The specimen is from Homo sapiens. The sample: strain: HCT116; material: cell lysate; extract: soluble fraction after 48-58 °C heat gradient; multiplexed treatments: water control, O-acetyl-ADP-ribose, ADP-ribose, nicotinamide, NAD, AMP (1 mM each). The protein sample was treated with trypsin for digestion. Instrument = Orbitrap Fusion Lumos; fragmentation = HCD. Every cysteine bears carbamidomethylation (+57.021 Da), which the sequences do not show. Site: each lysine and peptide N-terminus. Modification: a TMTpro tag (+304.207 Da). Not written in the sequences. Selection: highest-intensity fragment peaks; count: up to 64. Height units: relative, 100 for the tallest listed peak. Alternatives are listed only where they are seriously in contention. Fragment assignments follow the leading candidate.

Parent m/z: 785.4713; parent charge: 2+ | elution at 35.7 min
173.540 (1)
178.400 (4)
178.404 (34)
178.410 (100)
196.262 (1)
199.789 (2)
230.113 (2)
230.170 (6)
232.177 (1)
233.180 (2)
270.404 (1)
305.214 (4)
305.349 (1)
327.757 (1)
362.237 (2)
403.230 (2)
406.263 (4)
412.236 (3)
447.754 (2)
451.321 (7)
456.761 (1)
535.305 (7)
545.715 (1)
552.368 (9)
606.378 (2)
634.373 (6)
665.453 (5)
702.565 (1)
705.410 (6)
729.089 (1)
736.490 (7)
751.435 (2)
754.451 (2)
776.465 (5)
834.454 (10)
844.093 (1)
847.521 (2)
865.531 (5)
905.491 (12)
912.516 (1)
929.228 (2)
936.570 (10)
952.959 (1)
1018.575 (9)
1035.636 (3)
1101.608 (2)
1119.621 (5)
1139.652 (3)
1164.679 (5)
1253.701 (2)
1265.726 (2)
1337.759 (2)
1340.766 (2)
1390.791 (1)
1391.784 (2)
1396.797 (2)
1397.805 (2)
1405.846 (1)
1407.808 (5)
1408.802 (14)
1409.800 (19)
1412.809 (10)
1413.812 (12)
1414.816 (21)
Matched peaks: whole tag 305.21 | b1 406.26 | y1 451.32 | b2 535.31 | y2 552.37 | a3 606.38 | b3 634.37 | y3 665.45 | b4 705.41 | y4 736.49 | p-H2O^2 776.47 | b5 834.45 | y5-H2O 847.52 | y5 865.53 | b6 905.49 | y6 936.57 | b7 1018.58 | y7 1035.64 | b8-H2O 1101.61 | b8 1119.62 | y8 1164.68
Matches: {"TEVAEALTK": "99%"}
Mods: only the fixed ones
Chemical formula: C57[13C]14H122N12[15N]4O22
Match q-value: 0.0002
Residues the ladder does not order: none